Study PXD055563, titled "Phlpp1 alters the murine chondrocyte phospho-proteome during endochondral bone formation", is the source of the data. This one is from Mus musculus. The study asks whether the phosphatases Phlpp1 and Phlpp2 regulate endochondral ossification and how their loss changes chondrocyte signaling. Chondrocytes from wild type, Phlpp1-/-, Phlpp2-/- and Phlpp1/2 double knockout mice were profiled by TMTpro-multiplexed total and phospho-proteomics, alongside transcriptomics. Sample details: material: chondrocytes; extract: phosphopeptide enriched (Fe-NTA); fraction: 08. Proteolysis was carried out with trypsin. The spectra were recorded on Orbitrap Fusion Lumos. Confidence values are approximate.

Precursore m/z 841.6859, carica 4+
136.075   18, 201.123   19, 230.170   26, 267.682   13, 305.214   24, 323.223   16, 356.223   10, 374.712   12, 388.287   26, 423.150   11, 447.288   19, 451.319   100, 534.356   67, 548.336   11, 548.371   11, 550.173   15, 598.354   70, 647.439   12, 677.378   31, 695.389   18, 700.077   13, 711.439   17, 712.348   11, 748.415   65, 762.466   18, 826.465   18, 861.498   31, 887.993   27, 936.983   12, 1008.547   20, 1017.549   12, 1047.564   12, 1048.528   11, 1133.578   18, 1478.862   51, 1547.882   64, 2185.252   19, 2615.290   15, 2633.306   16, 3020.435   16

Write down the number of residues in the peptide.
Its length is 23 residues.

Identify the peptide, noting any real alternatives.
(tmtpro)-AATEALGEK(tmtpro)S(ph)PEGTTVSGYDIM(ox)K(tmtpro)
Confidence: 99%
Alternatives: none

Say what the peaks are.
imm(Y) 136.075, internal-TV 201.123, intact tag 305.214, y3++ 356.223, internal-SGYD 423.150, b2 447.288, y1 451.319, y2-CH4SO 534.356, b3 548.336, y2 598.354, y3-CH4SO 647.439, b4 677.378, y3 711.439, b5 748.415, y4-CH4SO 762.466, y4 826.465, b6 861.498, b12-H3PO4++ 887.993, b12++ 936.983, b15-H3PO4++ 1017.549, b8 1047.564, y7 1133.578

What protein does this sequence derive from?
Myosin phosphatase Rho-interacting protein (Mprip, P97434), residues 967 to 989.

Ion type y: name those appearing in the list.
y1, y2, y3, y4 and y7.